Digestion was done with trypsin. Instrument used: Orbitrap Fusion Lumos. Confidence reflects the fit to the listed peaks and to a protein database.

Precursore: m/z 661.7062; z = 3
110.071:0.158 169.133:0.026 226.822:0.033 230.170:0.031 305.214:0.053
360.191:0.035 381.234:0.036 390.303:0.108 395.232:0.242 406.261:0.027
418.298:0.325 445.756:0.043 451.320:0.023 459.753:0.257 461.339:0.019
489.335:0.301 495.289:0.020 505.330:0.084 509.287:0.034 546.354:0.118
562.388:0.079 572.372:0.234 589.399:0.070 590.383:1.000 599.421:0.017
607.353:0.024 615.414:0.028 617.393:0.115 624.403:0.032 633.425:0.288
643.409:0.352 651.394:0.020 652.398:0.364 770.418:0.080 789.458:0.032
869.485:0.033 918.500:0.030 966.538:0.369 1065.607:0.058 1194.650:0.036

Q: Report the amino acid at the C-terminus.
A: Residue: arginine (R).

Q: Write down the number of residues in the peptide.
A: Its length is 14 residues.

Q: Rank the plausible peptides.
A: [TMTpro]-TVFHEVPVYLTFAR
Confidence in the match: 0.99
Close rivals: n/a

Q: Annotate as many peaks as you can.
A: 110.071 = immonium H, 305.214 = cleaved tag, 360.191 = int(PVY), 395.232 = b4++, 406.261 = b1, 459.753 = b5++, 505.330 = b2, 509.287 = b6++, 607.353 = y5, 624.403 = a3, 652.398 = b3, 770.418 = y6, 789.458 = b4, 869.485 = y7, 918.500 = b5, 966.538 = y8, 1065.607 = y9, 1194.650 = y10

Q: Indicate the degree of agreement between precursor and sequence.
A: Theoretical m/z = 661.7056, thus error = +0.9 ppm.